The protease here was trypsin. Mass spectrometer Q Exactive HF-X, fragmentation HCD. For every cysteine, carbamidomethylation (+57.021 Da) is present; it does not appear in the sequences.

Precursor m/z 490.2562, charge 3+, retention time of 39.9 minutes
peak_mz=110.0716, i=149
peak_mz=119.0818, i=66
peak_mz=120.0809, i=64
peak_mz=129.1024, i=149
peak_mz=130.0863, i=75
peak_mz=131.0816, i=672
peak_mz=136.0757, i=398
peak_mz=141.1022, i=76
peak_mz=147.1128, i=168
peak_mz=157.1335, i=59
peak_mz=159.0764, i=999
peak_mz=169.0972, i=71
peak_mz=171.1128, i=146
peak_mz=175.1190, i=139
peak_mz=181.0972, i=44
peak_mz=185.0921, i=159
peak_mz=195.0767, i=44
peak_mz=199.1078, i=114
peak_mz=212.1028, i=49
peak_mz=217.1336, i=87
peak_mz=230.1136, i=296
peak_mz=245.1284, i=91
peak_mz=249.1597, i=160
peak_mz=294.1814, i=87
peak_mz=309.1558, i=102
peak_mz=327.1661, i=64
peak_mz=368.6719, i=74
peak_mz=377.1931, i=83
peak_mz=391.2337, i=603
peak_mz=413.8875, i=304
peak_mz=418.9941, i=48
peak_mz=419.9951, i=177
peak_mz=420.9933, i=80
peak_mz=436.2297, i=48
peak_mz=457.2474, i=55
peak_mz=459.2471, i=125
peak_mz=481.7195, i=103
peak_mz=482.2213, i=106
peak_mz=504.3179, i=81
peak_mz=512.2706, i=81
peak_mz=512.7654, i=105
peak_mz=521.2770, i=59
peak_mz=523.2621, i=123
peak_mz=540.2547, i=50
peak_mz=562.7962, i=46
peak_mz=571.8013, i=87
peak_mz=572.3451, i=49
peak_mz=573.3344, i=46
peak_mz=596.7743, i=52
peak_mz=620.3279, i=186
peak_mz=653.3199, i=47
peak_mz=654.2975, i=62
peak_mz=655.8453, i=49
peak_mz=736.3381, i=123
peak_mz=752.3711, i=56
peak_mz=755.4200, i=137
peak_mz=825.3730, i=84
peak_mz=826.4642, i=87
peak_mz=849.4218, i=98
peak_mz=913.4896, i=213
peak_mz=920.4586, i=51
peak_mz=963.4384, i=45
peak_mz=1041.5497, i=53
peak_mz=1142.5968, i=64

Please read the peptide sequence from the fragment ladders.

In neutral form, the 3+ precursor at m/z 490.2562 has a mass of 1467.747 Da.

The y ladder begins at 19.018 (water plus a proton) and is read from the C-terminus:
y1 147.1128: +128.0950 = K
y2 294.1814: +147.0686 = F
y3 391.2337: +97.0523 = P
y4 504.3179: +113.0842 = L/I
y 755.4200: +251.1021 = possibly H + N (order not shown)
y 826.4642: +71.0442 = A
y 913.4896: +87.0254 = S
y 1041.5497: +128.0601 = Q
y 1142.5968: +101.0471 = T
MH+ exceeds the last y ion by 326.16, corresponding to unidentified residues

b ladder, read from the N-terminal end, beginning with a proton (1.007):
b2 159.0764: +158.0691 = possibly A + S, or G + T (order not shown)
b3 230.1136: +71.0372 = A
b4 327.1661: +97.0525 = P

So far the sequence reads <gap 158.0691>APTQSA<gap 251.1021>LPFK, with masses in place of the unread parts. Leu and Ile weigh the same, so both are written L.

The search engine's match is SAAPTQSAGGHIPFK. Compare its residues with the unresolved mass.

The gap of 158.0691 is SA, calculated 158.069.
The gap of 251.1021 is GGH, calculated 251.102.
Its calculated mass is 1467.747 Da, and the precursor gives 1467.747.

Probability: 99%
Peaks accounted for: immonium H 110.0716; immonium F 120.0809; y1-H2O 129.1024; y1-NH3 130.0863; a2 131.0816; int. AP-CO 141.1022; y1 147.1128; b2 159.0764; int. AP 169.0972; int. PT-CO 171.1128; int. PT-H2O 181.0972; int. PT 199.1078; b3-H2O 212.1028; int. PF-CO 217.1336; b3 230.1136; int. PF 245.1284; y2 294.1814; b4-H2O 309.1558; b4 327.1661; y3 391.2337; y12+++ 413.8875; y9++ 457.2474; y4 504.3179; y10-H2O++ 512.2706; y10-NH3++ 512.7654; y10++ 521.2770; y11-H2O++ 562.7962; y11++ 571.8013; y12++ 620.3279; b14-NH3++ 653.3199; y13++ 655.8453; y7 755.4200; y8 826.4642; y9 913.4896; y10 1041.5497; y11 1142.5968